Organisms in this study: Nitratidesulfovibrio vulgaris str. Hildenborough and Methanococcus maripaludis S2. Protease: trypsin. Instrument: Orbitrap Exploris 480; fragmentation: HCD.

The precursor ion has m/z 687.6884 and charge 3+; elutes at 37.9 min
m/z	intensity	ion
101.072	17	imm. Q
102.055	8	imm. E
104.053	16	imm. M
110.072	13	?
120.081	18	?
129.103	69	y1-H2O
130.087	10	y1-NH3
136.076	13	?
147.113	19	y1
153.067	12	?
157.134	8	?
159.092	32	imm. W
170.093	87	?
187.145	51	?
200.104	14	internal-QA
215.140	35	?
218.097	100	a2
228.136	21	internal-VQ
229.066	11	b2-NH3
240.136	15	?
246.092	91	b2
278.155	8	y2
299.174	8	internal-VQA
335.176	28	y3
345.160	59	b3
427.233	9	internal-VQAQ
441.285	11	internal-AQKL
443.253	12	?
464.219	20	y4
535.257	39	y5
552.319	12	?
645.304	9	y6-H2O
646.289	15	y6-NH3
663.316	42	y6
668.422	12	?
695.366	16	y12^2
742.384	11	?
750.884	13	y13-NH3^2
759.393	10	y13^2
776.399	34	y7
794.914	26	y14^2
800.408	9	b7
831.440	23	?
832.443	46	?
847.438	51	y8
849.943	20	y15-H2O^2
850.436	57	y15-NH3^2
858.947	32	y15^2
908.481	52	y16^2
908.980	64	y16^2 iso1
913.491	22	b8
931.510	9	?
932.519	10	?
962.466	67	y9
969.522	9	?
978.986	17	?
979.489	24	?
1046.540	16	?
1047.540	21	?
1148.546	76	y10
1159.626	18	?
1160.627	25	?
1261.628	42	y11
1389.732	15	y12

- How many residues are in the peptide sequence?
  Number of residues: 18.

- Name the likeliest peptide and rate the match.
  - NMVQAQKLWDALQAEGMK (confidence 99%)